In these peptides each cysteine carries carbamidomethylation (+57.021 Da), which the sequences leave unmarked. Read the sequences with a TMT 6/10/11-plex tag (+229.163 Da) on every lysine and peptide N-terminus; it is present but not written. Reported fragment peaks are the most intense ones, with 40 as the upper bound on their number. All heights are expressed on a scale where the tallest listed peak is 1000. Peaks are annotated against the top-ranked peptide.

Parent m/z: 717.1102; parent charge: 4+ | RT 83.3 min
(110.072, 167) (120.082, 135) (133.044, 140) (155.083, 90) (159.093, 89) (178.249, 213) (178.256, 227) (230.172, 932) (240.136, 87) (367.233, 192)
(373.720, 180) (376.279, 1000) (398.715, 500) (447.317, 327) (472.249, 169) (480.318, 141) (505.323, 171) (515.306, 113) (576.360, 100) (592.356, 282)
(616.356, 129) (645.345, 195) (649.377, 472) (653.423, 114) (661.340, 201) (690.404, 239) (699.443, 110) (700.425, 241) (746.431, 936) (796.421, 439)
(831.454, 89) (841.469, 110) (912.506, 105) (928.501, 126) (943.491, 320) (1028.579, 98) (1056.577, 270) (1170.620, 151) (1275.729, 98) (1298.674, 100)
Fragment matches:
m/z 110.072: immonium H
m/z 120.082: immonium F
m/z 133.044: immonium C(cam)
m/z 155.083: internal PG
m/z 230.172: whole tag
m/z 367.233: b1
m/z 373.720: y5(2+)
m/z 376.279: y1
m/z 398.715: b5(2+)
m/z 472.249: b6(2+)
m/z 480.318: b2
m/z 505.323: y2
m/z 592.356: y3
m/z 649.377: y4
m/z 746.431: y5
m/z 796.421: b5
m/z 943.491: b6
m/z 1028.579: a7
m/z 1056.577: b7
m/z 1170.620: b8
m/z 1298.674: b9
Rank 1: HLSNDFLNQM[Oxidation]NDATCLPGSEK
Est. probability: 99%
Formula: C115[13C]8H195N31[15N]2O41S2 | Precursor error: +9.7 ppm | Intensity explained: 70% | Bond coverage: 12 of 20 | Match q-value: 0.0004 | Source protein: Hydrogenase expression/formation protein HypE (Dhaf_3633, B8FQW3) | Position in protein: 26-46

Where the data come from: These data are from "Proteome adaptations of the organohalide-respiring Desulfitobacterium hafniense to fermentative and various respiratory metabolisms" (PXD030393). Organism of origin: Desulfitobacterium hafniense DCB-2. Sample details: strain: DCB-2; material: cells; extract: OFF-Gel peptide fraction; fraction: 02. Proteins were proteolysed with trypsin. Note that the data were acquired on Orbitrap Fusion Lumos with HCD fragmentation.